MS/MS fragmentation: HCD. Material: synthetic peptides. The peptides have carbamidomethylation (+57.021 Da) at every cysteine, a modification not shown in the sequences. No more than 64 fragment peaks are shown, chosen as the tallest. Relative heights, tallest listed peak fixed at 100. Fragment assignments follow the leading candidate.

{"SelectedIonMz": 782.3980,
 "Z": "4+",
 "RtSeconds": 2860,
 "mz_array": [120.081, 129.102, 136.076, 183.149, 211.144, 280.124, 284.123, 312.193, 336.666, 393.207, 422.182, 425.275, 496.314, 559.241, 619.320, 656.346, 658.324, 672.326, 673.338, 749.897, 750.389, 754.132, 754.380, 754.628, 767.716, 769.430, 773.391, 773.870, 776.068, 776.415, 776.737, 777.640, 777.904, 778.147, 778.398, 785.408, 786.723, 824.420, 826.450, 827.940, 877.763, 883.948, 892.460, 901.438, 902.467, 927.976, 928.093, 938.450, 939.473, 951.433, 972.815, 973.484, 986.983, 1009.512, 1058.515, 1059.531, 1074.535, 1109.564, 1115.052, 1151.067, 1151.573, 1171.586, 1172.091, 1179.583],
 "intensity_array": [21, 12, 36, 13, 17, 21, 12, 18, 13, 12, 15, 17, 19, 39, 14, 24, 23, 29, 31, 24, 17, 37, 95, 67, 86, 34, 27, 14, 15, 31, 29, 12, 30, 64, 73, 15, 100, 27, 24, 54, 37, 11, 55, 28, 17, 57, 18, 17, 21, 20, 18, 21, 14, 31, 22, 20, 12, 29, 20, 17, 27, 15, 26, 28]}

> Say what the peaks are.
786.723 is y21^3+; 754.380 is y27^4+ isotope; 767.716 is y20^3+; 778.398 is prec-NH3^4+ isotope; 754.628 is y27^4+ 2nd isotope; 778.147 is prec-NH3^4+; 927.976 is y16^2+; 892.460 is y15^2+; 827.940 is y14^2+; 559.241 is y4; 754.132 is y27^4+; 877.763 is y23^3+; 136.076 is immonium Y; 769.430 is b7; 1009.512 is y17^2+; 673.338 is y17^3+; 777.904 is prec-H2O^4+; 672.326 is y5; 1109.564 is b11; 1179.583 is y21^2+; 901.438 is y24^3+; 1151.573 is y20^2+ isotope; 824.420 is y22^3+; 1172.091 is b22^2+ isotope; 826.450 is b8; 749.897 is y12^2+; 656.346 is b6; 1058.515 is b20^2+; 280.124 is y4^2+; 1115.052 is b21^2+; 496.314 is b5; 312.193 is b3; 972.815 is y26^3+; 1151.067 is y20^2+; 425.275 is b4; 902.467 is b25^3+; 211.144 is b2; 422.182 is y3; 785.408 is y6; 1171.586 is b22^2+; 336.666 is y5^2+; 183.149 is a2; 393.207 is y6^2+; 284.123 is internal-PGE; 883.948 is y15-NH3^2+

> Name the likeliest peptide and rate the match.
1. LPTLACLGPGEYAEGVSERDILLIHSCR (prob. 98%)